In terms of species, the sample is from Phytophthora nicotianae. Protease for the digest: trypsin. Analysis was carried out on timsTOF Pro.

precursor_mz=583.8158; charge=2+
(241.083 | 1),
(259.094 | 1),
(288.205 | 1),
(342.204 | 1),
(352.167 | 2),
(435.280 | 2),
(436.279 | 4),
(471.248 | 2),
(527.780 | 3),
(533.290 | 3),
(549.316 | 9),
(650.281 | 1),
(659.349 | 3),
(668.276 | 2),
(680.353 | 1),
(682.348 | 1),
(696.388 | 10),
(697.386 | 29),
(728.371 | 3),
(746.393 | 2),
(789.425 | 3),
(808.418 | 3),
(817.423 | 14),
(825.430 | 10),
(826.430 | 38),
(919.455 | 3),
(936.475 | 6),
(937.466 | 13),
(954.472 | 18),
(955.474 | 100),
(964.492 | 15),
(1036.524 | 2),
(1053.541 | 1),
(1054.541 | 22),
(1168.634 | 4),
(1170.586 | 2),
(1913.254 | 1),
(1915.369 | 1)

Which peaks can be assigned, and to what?
288.21 y2
342.20 b3
471.25 b4
549.32 y4
696.39 y5
825.43 y6
954.47 y7
1036.52 y8-NH3
1053.54 y8

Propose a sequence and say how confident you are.
LVEEFNFLR
ID confidence: confident, 99%

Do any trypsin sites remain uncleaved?
Zero missed sites.

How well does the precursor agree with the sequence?
The computed m/z is 583.8139; the error is therefore +3.3 ppm.

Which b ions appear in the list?
b3 and b4.